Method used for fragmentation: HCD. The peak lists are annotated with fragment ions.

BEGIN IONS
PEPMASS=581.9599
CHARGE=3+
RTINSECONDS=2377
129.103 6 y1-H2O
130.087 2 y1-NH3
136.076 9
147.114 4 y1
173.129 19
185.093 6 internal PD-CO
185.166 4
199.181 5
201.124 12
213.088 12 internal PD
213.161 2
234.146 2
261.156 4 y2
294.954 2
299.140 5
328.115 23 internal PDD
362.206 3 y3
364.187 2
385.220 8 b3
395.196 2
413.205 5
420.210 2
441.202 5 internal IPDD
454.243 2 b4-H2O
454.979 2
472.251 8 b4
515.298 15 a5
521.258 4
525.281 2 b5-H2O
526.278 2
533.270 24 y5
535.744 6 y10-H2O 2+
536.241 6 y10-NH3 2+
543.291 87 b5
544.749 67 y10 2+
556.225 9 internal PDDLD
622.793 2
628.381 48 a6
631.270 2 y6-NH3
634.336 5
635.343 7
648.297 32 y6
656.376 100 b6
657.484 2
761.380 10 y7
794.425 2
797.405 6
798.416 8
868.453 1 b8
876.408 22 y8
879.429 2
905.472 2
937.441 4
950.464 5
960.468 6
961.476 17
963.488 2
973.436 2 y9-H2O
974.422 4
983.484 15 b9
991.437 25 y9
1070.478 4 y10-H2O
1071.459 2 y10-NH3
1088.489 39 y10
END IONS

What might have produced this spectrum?
1. RLDSAIPDDLDGNTNK, probability 99%

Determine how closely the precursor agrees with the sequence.
The calculated m/z comes out at 581.9551, for an error of +8.2 ppm.

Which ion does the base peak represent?
The ion at m/z 656.376 is b6, corresponding to the first 6 residues (RLDSAI), charge 1+.

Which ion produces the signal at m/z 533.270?
m/z 533.270 is due to y5, that is, the last 5 residues (GNTNK), charge 1+.

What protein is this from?
Ral-GDS-related protein (RGL4, Q8IZJ4), residues 402 to 417.